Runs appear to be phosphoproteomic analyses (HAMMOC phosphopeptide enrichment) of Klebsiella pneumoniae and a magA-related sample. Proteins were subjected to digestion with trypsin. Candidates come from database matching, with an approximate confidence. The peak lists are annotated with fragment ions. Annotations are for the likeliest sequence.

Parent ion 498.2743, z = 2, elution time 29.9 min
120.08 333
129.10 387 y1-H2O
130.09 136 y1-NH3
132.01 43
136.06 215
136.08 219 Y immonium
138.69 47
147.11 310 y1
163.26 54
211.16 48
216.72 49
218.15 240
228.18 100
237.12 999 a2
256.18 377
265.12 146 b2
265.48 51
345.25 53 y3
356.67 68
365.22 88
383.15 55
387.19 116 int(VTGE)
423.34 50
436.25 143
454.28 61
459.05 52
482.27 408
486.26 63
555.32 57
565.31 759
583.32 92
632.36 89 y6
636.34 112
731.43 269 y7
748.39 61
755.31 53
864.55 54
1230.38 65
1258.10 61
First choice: TYVTGEVVK 0.98
Monoisotopic mass: 994.5335 Da
Backbone bonds with an ion: 4 of 8
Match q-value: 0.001
Observed mass: 994.534 Da
Order not shown by the fragments: T1-Y2, T4-E6
Probably mixed in: RVPETM(ox)QAEAFAK/3 at m/z 498.59, with 218.15 (y2); 256.18 (b2); 365.22 (y3); 436.25 (y4); 482.27 (b4); 583.32 (b5)